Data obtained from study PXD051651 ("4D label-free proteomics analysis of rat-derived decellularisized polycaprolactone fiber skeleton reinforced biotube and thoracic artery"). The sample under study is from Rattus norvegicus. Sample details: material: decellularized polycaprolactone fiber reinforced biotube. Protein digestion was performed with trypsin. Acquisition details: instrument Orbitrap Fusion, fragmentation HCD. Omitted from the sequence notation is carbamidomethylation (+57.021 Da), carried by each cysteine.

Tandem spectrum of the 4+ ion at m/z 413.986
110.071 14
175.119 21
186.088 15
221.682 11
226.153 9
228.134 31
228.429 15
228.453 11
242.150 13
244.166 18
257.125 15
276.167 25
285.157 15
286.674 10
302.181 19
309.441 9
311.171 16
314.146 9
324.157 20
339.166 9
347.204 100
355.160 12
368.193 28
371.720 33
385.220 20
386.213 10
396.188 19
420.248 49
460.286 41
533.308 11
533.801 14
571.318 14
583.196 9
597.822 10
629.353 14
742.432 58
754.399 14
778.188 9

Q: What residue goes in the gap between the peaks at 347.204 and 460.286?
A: Gap of 113.082 observed, consistent with residue mass 113.084 for leucine or isoleucine (L/I).

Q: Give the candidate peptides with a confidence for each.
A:
1) LQLHHLPPEQLATR (99%)

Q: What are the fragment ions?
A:
y1+: 175.12
y2+: 276.17
y3+: 347.20
y4+: 460.29
b2+: 242.15
b5+: 629.35
b6+: 742.43
b6++: 371.72
b7++: 420.25
y5-NH3+: 571.32
PPE internal: 324.16
PEQ internal: 355.16
Imm-H: 110.07

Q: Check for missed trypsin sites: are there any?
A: Count: 0.

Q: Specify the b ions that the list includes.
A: b2, b5, b6 and b7.

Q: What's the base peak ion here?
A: Peak m/z 347.204 -> y3+: the last 3 residues (ATR), charge 1+.